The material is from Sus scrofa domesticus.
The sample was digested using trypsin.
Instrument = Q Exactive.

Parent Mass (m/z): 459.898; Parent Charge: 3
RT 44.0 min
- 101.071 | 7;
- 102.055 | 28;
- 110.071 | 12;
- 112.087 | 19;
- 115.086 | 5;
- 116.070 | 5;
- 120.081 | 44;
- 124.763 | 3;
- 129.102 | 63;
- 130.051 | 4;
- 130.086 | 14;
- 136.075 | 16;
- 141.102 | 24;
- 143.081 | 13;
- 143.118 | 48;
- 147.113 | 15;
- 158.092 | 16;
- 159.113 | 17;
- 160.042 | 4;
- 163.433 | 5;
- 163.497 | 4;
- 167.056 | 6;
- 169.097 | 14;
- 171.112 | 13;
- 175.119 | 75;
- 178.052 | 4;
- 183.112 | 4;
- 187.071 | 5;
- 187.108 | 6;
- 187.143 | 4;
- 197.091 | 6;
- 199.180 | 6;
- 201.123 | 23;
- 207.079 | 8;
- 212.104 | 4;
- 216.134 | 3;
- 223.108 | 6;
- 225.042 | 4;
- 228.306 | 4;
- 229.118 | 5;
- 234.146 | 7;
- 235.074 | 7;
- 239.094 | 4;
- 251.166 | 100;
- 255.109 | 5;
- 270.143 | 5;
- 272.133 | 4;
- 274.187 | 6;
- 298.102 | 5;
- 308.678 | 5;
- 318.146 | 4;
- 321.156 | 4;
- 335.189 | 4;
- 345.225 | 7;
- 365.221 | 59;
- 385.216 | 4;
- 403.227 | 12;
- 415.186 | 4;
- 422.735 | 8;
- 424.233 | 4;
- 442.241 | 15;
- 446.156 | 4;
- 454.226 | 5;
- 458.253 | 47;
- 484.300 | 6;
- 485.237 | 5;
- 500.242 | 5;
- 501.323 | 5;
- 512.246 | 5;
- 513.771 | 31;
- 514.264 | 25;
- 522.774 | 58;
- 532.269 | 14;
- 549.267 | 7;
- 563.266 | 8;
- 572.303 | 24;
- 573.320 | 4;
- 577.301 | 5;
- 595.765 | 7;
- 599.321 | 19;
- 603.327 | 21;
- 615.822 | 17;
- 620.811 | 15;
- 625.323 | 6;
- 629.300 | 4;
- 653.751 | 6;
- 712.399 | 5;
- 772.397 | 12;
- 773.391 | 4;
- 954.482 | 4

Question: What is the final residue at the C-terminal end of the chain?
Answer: Arginine (R)

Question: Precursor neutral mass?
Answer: It comes to 1376.672 Da, via (m/z − 1.00728) × 3.

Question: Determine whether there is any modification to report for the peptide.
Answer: Yes, list oxidation on M1 and deamidation on N8.

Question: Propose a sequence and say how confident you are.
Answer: M(ox)SVEADIN(deam)GLRR, 0.99

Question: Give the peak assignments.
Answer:
- 251.166: y4^2
- 175.119: y1
- 365.221: y6^2
- 522.774: y9^2
- 143.118: GL-CO internal
- 458.253: y8^2
- 513.771: y9-H2O^2
- 102.055: imm(E)
- 514.264: y9-NH3^2
- 572.303: y10^2
- 201.123: VE-CO internal
- 112.087: imm(R-NH3)
- 599.321: y5-NH3
- 159.113: SV-CO internal
- 615.822: y11^2
- 158.092: y1-NH3
- 442.241: N(deam)GLR internal
- 169.097: SV-H2O internal
- 171.112: GL internal
- 207.079: a2
- 422.735: y7^2
- 235.074: b2
- 484.300: y4-NH3
- 187.108: SV internal
- 501.323: y4
- 308.678: y5^2
- 229.118: VE internal
- 270.143: b3-CH4SO
- 187.071: AD internal
- 454.226: precursor-NH3^3